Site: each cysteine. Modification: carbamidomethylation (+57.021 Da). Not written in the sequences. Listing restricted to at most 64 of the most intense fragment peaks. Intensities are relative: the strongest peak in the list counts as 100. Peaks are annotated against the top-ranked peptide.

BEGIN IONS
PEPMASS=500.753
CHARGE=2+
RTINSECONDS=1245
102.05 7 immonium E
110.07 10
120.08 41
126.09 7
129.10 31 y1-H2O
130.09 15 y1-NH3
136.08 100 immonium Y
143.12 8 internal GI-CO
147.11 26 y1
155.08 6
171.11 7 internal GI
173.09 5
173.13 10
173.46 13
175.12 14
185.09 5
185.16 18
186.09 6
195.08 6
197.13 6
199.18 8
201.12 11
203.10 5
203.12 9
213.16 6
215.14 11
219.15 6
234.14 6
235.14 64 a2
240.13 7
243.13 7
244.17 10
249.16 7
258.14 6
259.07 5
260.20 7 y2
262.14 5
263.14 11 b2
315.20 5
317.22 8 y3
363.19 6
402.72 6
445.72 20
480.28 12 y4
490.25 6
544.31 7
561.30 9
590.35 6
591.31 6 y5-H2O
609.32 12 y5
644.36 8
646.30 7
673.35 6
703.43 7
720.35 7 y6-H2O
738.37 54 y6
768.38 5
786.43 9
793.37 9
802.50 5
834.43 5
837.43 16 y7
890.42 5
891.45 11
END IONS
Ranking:
1. YVEEYGIK (0.99)
Modified residues: none | Monoisotopic mass: 999.4913 Da | Matched intensity: 50% | Backbone bonds with an ion: 7 of 7 | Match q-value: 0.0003 | Residues whose order the peaks leave open: none

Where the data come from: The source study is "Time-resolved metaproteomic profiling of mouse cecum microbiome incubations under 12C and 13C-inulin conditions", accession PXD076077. Protease: trypsin. Run on Orbitrap Fusion, fragmented with HCD.